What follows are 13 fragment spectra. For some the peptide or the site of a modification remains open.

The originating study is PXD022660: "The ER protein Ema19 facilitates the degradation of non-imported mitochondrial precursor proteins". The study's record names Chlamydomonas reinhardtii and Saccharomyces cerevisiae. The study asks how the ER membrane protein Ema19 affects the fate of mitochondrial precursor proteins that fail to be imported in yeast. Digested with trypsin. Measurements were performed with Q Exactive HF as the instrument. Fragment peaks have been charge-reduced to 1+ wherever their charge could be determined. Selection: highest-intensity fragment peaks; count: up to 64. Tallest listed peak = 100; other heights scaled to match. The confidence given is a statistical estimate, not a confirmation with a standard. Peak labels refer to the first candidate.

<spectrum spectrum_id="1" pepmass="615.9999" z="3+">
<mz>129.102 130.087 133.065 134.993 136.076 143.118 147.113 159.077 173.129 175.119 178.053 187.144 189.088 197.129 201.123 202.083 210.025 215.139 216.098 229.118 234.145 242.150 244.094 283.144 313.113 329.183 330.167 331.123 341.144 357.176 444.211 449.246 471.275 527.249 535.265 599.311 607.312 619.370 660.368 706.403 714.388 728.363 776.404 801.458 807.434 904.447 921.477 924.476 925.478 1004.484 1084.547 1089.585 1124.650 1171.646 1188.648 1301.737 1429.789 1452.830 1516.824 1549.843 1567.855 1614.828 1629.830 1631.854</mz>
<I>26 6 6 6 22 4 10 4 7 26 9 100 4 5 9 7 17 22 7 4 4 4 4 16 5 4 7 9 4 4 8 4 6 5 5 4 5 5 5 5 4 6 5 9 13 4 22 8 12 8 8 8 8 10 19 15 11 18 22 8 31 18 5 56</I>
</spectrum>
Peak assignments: [(175.119, "y1"), (1089.585, "y9"), (1188.648, "y10"), (1301.737, "y11"), (1429.789, "y12"), (1516.824, "y13"), (1631.854, "y14"), (215.139, "b2"), (330.167, "b3"), (471.275, "y4-CH4SO"), (1124.650, "y10-CH4SO"), (706.403, "y12-H2O^2"), (1452.830, "y13-CH4SO"), (1567.855, "y14-CH4SO"), (1614.828, "y14-NH3"), (197.129, "b2-H2O"), (527.249, "b5-H2O"), (187.144, "a2"), (201.123, "internal ID-CO"), (216.098, "internal SQ"), (229.118, "internal ID"), (242.150, "internal QI"), (313.113, "internal DSQ-H2O"), (329.183, "internal SQI"), (331.123, "internal DSQ"), (444.211, "internal IDSQ")]
Leading candidate: TIDSQIVKPTIDGM(+15.99)RR (90%)
Theoretical neutral mass: 1844.9778 Da
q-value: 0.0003
Taxon: Saccharomyces cerevisiae
Precursor neutral mass: 1844.978 Da

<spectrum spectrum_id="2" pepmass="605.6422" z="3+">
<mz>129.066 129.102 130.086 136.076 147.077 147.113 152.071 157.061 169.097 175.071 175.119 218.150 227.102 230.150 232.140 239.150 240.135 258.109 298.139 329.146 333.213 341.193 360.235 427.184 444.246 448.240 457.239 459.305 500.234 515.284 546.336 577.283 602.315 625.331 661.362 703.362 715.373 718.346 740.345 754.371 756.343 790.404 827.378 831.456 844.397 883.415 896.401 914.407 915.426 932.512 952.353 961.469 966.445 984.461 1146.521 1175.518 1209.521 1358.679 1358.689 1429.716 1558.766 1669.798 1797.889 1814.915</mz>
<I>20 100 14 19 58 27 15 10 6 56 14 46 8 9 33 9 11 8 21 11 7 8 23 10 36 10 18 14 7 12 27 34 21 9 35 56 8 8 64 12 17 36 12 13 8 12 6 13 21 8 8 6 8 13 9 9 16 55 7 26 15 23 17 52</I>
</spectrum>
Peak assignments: [(147.113, "y1"), (218.150, "y2"), (444.246, "y4"), (515.284, "y5"), (602.315, "y6"), (703.362, "y7"), (831.456, "y8"), (932.512, "y9"), (1358.679, "y13"), (1429.716, "y14"), (1558.766, "y15"), (457.239, "b4"), (625.331, "b6"), (754.371, "b7"), (883.415, "b8"), (984.461, "b9"), (129.102, "y1-H2O"), (130.086, "y1-NH3"), (1669.798, "y16-NH3"), (239.150, "b2-H2O"), (240.135, "b2-NH3"), (966.445, "b9-H2O"), (1814.915, "precursor"), (298.139, "internal EAP"), (329.146, "internal QEA"), (427.184, "internal PAEE")]
Leading candidate: KQEAPAEETKTSAPEAK (99%)
Theoretical neutral mass: 1813.9058 Da
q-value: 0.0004
Taxon: Saccharomyces cerevisiae
Precursor neutral mass: 1813.905 Da

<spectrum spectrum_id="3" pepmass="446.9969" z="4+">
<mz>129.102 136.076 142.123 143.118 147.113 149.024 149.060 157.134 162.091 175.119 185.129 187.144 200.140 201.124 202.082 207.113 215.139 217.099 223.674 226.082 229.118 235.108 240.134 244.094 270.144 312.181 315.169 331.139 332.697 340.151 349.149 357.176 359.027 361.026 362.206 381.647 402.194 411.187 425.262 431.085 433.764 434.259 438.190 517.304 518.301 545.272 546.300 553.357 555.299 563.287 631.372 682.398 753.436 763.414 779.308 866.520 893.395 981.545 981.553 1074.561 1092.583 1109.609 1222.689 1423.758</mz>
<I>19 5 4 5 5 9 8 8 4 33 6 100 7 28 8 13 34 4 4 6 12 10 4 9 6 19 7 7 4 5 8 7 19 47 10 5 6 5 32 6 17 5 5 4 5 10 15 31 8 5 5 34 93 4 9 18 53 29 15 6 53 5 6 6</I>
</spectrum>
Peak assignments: [(175.119, "y1"), (312.181, "y2"), (425.262, "y3"), (553.357, "y4"), (682.398, "y5"), (753.436, "y6"), (866.520, "y7"), (433.764, "y7^2"), (981.545, "y8"), (1109.609, "y9"), (1222.689, "y10"), (1423.758, "y12"), (215.139, "b2"), (362.206, "b3"), (563.287, "b5"), (332.697, "y5-H2O^2"), (1092.583, "y9-NH3"), (546.300, "y9-H2O^2"), (545.272, "b5-H2O"), (187.144, "a2"), (157.134, "internal IA-CO"), (185.129, "internal IA"), (201.124, "internal DI-CO"), (202.082, "internal SN"), (207.113, "internal FS-CO"), (217.099, "internal FS-H2O"), (229.118, "internal DI"), (235.108, "internal FS"), (244.094, "internal QD"), (315.169, "internal SNI"), (331.139, "internal FSN-H2O"), (349.149, "internal FSN"), (357.176, "internal IQD")]
Leading candidate: TIFSNIQDIAEKLHR (99%)
Theoretical neutral mass: 1783.9581 Da
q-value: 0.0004
Taxon: Saccharomyces cerevisiae
Precursor neutral mass: 1783.958 Da

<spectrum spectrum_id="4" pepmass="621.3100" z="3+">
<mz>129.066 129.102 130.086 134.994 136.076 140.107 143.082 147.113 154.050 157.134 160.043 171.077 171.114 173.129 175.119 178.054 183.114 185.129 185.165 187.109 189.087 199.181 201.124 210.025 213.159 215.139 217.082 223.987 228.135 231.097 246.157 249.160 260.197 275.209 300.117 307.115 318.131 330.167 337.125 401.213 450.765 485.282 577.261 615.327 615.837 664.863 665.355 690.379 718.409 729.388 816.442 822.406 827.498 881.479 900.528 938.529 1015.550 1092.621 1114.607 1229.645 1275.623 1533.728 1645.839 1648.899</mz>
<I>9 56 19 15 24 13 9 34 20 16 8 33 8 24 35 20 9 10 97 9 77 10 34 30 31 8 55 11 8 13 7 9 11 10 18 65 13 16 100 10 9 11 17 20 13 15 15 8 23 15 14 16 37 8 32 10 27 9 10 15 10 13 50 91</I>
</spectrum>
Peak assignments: [(147.113, "y1"), (260.197, "y2"), (900.528, "y8"), (450.765, "y8^2"), (1015.550, "y9"), (1229.645, "y11"), (615.327, "y11^2"), (664.863, "y12^2"), (729.388, "y13^2"), (1645.839, "y15"), (217.082, "b2"), (129.102, "y1-H2O"), (130.086, "y1-NH3"), (189.087, "a2"), (300.117, "internal EST-H2O"), (318.131, "internal EST"), (330.167, "internal TEV")]
Leading candidate: SESTEVDVDGNAIREIK (98%)
Theoretical neutral mass: 1860.9065 Da
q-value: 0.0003
Taxon: Saccharomyces cerevisiae
Precursor neutral mass: 1860.908 Da

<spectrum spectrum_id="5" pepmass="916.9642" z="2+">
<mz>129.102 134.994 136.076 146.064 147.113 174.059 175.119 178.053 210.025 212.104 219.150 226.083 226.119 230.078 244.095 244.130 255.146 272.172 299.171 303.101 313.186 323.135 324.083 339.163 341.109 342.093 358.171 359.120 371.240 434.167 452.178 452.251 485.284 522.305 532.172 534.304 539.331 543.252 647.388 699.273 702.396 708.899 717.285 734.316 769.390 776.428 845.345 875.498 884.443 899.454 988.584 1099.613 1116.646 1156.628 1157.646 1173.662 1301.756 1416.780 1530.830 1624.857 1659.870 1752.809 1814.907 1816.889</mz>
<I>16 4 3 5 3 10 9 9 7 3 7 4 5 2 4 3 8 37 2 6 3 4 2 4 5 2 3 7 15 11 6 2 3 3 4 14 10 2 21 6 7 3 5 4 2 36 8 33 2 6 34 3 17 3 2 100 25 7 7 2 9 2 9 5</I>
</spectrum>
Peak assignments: [(175.119, "y1"), (272.172, "y2"), (371.240, "y3"), (534.304, "y4"), (647.388, "y5"), (776.428, "y6"), (875.498, "y7"), (988.584, "y8"), (1116.646, "y9"), (1173.662, "y10"), (1301.756, "y11"), (1416.780, "y12"), (708.899, "y12^2"), (1530.830, "y13"), (1659.870, "y14"), (174.059, "b1"), (303.101, "b2"), (532.172, "b4"), (717.285, "b6"), (845.345, "b7"), (255.146, "y2-NH3"), (1099.613, "y9-NH3"), (1156.628, "y10-NH3"), (699.273, "b6-H2O"), (146.064, "a1"), (226.083, "internal EN-H2O"), (230.078, "internal ND"), (244.095, "internal EN"), (244.130, "internal DK"), (299.171, "internal GQL"), (341.109, "internal END-H2O"), (358.171, "internal NDK"), (359.120, "internal END"), (136.076, "imm. Y")]
Leading candidate: (+42.01)-MENDKGQLVELYVPR (99%)
Theoretical neutral mass: 1831.9138 Da
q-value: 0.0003
Precursor neutral mass: 1831.914 Da

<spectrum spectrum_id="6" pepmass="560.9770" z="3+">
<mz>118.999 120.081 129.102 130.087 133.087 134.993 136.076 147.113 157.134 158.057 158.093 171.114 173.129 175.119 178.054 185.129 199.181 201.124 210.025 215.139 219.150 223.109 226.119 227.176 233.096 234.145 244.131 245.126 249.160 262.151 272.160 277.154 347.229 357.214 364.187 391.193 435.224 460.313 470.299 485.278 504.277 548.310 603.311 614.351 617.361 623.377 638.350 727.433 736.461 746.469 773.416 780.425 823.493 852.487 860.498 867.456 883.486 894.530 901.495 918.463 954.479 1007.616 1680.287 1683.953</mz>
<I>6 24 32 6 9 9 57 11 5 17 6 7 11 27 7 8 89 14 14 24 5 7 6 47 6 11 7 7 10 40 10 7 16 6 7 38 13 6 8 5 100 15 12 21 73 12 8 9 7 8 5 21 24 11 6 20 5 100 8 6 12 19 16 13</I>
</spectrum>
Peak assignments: [(175.119, "y1"), (262.151, "y2"), (391.193, "y3"), (504.277, "y4"), (617.361, "y5"), (780.425, "y6"), (867.456, "y7"), (954.479, "y8"), (244.131, "b2"), (357.214, "b3"), (470.299, "b4"), (614.351, "b6"), (727.433, "b7"), (901.495, "b9"), (158.093, "y1-NH3"), (245.126, "y2-NH3"), (226.119, "b2-H2O"), (883.486, "b9-H2O"), (364.187, "internal SYI"), (136.076, "imm. Y")]
Leading candidate: DKIISGLSSYILESR (99%)
Theoretical neutral mass: 1679.9094 Da
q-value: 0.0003
Taxon: Saccharomyces cerevisiae
Precursor neutral mass: 1679.909 Da

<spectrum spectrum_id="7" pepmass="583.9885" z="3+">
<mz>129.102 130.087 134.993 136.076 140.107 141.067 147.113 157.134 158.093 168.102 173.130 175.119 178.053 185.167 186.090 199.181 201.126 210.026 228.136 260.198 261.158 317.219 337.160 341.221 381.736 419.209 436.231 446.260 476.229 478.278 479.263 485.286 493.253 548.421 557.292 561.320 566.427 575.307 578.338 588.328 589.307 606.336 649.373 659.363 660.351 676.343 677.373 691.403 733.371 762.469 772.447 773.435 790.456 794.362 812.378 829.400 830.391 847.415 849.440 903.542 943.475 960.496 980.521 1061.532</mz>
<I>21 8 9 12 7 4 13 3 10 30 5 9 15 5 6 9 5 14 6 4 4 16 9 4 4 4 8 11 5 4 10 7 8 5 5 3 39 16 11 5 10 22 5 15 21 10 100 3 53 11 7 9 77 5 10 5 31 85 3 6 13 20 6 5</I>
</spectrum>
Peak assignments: [(147.113, "y1"), (260.198, "y2"), (317.219, "y3"), (446.260, "y4"), (575.307, "y5"), (676.343, "y6"), (733.371, "y7"), (847.415, "y8"), (960.496, "y9"), (337.160, "b3"), (436.231, "b4"), (493.253, "b5"), (606.336, "b6"), (677.373, "b7"), (790.456, "b8"), (903.542, "b9"), (588.328, "b12^2"), (129.102, "y1-H2O"), (130.087, "y1-NH3"), (557.292, "y5-H2O"), (829.400, "y8-H2O"), (830.391, "y8-NH3"), (943.475, "y9-NH3"), (419.209, "b4-NH3"), (476.229, "b5-NH3"), (589.307, "b6-NH3"), (659.363, "b7-H2O"), (660.351, "b7-NH3"), (772.447, "b8-H2O"), (773.435, "b8-NH3"), (578.338, "a6"), (649.373, "a7"), (228.136, "internal LN"), (341.221, "internal LLN")]
Leading candidate: QAHVGIALLNGTEEGLK (99%)
Theoretical neutral mass: 1748.9421 Da
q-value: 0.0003
Taxon: Saccharomyces cerevisiae
Precursor neutral mass: 1748.944 Da

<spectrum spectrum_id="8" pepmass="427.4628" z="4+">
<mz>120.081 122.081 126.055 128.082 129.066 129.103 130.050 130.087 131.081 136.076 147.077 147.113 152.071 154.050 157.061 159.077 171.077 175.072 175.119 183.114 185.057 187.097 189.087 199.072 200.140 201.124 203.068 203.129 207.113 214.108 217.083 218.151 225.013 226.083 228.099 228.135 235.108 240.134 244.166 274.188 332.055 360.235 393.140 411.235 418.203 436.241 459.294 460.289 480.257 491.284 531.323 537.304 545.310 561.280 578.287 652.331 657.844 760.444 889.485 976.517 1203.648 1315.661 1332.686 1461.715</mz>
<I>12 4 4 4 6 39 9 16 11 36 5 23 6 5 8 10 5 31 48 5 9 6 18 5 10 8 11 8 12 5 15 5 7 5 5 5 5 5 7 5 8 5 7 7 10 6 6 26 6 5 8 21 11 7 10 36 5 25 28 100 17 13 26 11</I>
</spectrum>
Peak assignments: [(175.119, "y1"), (760.444, "y6"), (889.485, "y7"), (976.517, "y8"), (545.310, "y9^2"), (1203.648, "y10"), (1332.686, "y11"), (1461.715, "y12"), (159.077, "b2"), (436.241, "y7-H2O^2"), (480.257, "y8-NH3^2"), (1315.661, "y11-NH3"), (657.844, "y11-H2O^2"), (228.099, "b3-H2O"), (131.081, "a2")]
Leading candidate: ASSEENISEAEKTRR (99%)
Theoretical neutral mass: 1705.8231 Da
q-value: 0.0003
Taxon: Saccharomyces cerevisiae
Precursor neutral mass: 1705.822 Da

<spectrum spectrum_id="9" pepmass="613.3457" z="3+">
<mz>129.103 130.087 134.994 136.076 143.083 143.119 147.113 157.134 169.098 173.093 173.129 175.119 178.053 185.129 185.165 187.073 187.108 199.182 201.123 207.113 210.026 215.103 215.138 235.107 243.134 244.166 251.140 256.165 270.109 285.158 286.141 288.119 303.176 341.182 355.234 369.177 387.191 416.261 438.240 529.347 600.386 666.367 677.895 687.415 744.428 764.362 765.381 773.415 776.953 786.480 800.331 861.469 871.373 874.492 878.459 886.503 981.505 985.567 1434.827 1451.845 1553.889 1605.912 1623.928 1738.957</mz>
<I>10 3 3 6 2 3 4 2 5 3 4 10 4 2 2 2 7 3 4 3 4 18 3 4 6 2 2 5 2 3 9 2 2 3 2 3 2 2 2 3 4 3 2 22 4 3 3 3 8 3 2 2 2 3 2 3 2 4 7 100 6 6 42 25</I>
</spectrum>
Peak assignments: [(175.119, "y1"), (303.176, "y2"), (416.261, "y3"), (529.347, "y4"), (600.386, "y5"), (687.415, "y6"), (786.480, "y7"), (677.895, "y12^2"), (1451.845, "y13"), (776.953, "y14^2"), (1623.928, "y15"), (1738.957, "y16"), (215.103, "b2"), (286.141, "b3"), (387.191, "b4"), (1434.827, "y13-NH3"), (1605.912, "y15-H2O"), (861.469, "y16-NH3^2"), (369.177, "b4-H2O"), (187.108, "a2"), (157.134, "internal AL-CO"), (173.093, "internal AT"), (185.129, "internal AL"), (187.073, "internal DA"), (270.109, "internal DAT-H2O"), (288.119, "internal DAT"), (355.234, "internal LIQ"), (666.367, "internal PGRLNQ")]
Leading candidate: VDATPGRLNQVSALIQR (99%)
Theoretical neutral mass: 1837.0170 Da
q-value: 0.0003
Taxon: Saccharomyces cerevisiae
Precursor neutral mass: 1837.015 Da

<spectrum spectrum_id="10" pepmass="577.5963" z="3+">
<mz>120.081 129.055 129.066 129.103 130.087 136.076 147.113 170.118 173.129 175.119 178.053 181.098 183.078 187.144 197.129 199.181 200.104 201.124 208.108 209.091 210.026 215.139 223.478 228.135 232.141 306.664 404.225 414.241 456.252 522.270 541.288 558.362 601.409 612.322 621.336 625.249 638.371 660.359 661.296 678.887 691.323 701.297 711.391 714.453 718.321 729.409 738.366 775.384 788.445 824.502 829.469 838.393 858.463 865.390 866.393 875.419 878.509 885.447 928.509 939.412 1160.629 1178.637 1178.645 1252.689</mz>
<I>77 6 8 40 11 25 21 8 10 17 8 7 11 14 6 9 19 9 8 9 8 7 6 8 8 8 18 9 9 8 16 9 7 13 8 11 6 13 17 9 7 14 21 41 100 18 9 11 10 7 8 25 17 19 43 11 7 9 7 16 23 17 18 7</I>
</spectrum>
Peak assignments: [(175.119, "y1"), (661.296, "y7"), (718.321, "y8"), (865.390, "y9"), (866.393, "b9"), (701.297, "y8-NH3"), (838.393, "a9"), (120.081, "imm. F"), (136.076, "imm. Y")]
Leading candidate: RGGYGNGGFFGGNNGGSR (60%)
Precursor neutral mass: 1729.767 Da

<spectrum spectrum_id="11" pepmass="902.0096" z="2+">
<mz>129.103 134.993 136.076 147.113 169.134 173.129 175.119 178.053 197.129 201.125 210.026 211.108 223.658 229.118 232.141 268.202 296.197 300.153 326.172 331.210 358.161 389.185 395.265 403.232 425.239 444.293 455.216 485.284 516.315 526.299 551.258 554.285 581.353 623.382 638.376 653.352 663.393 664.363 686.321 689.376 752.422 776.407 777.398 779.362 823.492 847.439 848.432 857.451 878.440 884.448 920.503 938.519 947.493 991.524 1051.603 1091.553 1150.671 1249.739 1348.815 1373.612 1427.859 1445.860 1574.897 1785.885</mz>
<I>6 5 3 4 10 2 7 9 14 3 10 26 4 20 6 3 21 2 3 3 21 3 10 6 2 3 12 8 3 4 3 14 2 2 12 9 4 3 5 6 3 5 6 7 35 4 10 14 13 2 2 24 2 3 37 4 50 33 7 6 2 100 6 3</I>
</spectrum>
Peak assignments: [(175.119, "y1"), (232.141, "y2"), (331.210, "y3"), (444.293, "y4"), (581.353, "y5"), (638.376, "y6"), (823.492, "y8"), (938.519, "y9"), (1051.603, "y10"), (1150.671, "y11"), (1249.739, "y12"), (1348.815, "y13"), (1445.860, "y14"), (1574.897, "y15"), (229.118, "b2"), (358.161, "b3"), (455.216, "b4"), (554.285, "b5"), (653.352, "b6"), (752.422, "b7"), (920.503, "y9-H2O"), (1427.859, "y14-H2O"), (211.108, "b2-H2O"), (201.125, "a2"), (169.134, "internal PV-CO"), (197.129, "internal PV"), (296.197, "internal PVV"), (326.172, "internal VEP"), (395.265, "internal PVVV"), (425.239, "internal VEPV"), (623.382, "internal PVVVID")]
Leading candidate: (+42.01)-SVEPVVVIDGKGHLVGR (99%)
Theoretical neutral mass: 1802.0050 Da
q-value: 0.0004
Taxon: Saccharomyces cerevisiae
Precursor neutral mass: 1802.005 Da

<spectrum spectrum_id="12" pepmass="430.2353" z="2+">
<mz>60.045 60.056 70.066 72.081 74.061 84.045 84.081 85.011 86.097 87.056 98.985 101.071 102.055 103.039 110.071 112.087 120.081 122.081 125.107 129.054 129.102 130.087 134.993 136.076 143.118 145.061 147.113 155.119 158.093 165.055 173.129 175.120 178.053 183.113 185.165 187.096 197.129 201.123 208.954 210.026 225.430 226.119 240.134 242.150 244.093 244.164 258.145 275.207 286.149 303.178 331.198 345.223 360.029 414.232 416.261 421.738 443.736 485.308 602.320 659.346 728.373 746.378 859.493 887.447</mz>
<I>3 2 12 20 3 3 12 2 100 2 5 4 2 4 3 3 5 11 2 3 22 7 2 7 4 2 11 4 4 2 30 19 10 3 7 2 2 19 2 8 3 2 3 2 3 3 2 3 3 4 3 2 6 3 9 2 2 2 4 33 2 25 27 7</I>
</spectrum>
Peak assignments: [(175.120, "y1"), (303.178, "y2"), (416.261, "y3"), (602.320, "y5"), (659.346, "y6"), (746.378, "y7"), (201.123, "b2"), (258.145, "b3"), (158.093, "y1-NH3"), (286.149, "y2-NH3"), (728.373, "y7-H2O"), (183.113, "b2-H2O"), (240.134, "b3-H2O"), (173.129, "a2"), (145.061, "internal SG"), (242.150, "internal LQ"), (244.093, "internal GGE"), (60.045, "imm. S"), (84.045, "imm. E-H2O"), (86.097, "imm. L/I"), (101.071, "imm. Q"), (102.055, "imm. E"), (112.087, "imm. R-NH3")]
Leading candidate: LSGGELQR (85%)
Theoretical neutral mass: 858.4559 Da
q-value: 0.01
Precursor neutral mass: 858.456 Da

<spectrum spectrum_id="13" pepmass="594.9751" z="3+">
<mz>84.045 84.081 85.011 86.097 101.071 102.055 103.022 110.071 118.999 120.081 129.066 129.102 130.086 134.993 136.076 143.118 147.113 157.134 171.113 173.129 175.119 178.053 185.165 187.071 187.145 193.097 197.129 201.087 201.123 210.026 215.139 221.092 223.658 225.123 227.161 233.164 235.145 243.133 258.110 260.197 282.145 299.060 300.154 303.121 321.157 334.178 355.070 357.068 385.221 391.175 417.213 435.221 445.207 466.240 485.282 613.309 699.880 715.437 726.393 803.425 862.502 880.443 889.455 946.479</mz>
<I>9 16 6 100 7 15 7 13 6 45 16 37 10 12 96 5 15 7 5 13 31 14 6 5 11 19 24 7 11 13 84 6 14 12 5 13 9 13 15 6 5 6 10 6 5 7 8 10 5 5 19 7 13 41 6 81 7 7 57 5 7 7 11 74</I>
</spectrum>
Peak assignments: [(147.113, "y1"), (260.197, "y2"), (699.880, "y16^2"), (129.102, "y1-H2O"), (130.086, "y1-NH3"), (84.045, "imm. Q-NH3"), (84.081, "imm. K-NH3"), (86.097, "imm. L/I"), (101.071, "imm. Q")]
Leading candidate: AAAGGGGGGGDGRAAVQAAALK (55%)
Precursor neutral mass: 1781.903 Da